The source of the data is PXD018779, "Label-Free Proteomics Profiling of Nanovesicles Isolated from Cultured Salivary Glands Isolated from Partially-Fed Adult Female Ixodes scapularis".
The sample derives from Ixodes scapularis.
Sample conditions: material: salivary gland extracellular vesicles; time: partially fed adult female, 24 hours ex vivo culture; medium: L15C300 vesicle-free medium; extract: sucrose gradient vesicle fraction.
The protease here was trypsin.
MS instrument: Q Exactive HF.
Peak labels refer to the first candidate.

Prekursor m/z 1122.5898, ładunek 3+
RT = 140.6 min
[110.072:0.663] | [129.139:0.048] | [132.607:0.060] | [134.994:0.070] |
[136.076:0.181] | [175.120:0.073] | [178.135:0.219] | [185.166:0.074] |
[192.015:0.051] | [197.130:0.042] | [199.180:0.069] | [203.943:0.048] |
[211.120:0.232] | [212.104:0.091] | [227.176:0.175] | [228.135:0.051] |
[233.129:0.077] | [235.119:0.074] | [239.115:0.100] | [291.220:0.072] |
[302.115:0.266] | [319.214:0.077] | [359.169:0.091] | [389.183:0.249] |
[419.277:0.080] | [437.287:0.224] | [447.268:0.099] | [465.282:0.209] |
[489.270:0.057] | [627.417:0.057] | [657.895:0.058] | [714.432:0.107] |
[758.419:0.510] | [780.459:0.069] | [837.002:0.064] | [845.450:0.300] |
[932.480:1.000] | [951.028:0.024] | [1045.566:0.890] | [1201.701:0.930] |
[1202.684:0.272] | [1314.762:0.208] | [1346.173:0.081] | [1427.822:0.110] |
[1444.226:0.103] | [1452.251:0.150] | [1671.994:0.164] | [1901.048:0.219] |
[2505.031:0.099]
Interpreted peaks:
110.072: imm H
175.120: y1
199.180: int. LI-CO
211.120: int. TH-CO
212.104: int. PN
227.176: int. LI
228.135: int. LN
235.119: int. HP
239.115: int. TH
359.169: y3-NH3
489.270: y4
657.895: y12²⁺
714.432: y13²⁺
758.419: y7
845.450: y8
932.480: y9
951.028: y17²⁺
1045.566: y10
1201.701: y11
1314.762: y12
1671.994: y15
1901.048: y17
Peptide matches:
1. (me2)-IITHPNFNGNTLDNDIMLIK(me2)LSSPATLNSR [0.40]
2. none of these [0.60]
Precursor neutral mass: 3364.748 Da